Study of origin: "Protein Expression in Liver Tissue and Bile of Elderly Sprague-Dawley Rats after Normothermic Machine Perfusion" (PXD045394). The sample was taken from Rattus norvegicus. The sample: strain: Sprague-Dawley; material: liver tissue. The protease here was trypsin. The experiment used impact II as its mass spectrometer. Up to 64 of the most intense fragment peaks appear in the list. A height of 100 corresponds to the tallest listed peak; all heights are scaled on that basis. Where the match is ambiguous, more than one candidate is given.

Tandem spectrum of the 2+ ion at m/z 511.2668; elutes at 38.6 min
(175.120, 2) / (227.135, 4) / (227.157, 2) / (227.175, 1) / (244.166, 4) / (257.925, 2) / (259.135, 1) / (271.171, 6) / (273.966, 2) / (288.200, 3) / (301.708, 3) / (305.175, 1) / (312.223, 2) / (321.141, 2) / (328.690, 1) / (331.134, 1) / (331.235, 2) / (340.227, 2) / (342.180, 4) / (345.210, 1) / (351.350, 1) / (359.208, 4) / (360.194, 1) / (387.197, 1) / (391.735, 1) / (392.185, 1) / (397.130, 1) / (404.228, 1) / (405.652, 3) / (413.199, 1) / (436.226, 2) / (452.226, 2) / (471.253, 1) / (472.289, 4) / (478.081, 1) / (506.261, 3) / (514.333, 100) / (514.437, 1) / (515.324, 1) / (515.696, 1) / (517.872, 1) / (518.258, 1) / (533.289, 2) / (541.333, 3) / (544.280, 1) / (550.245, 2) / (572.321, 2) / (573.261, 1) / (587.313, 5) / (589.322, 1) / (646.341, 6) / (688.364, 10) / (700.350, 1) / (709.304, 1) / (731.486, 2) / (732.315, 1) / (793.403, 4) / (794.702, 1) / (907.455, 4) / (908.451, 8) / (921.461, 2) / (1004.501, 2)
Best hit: IGYTDLPSR - 0.99
Modified residues: none
Monoisotopic mass: 1020.5240 Da
Error: -4.9 ppm
Intensity explained: 16%
Backbone bonds with an ion: 6 of 8
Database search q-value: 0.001
Protein: proton-translocating NAD(P)(+) transhydrogenase (Nnt, A0A8I6A0P0)
Protein positions: 426-434
Neutral mass: 1020.519 Da
Specificity: one end was not made by the enzyme
Fragment ions: [(688.36, "y6+"), (908.45, "y8+"), (587.31, "y5+"), (359.21, "y3+"), (342.18, "y3-NH3+"), (472.29, "y4+"), (175.12, "y1+")]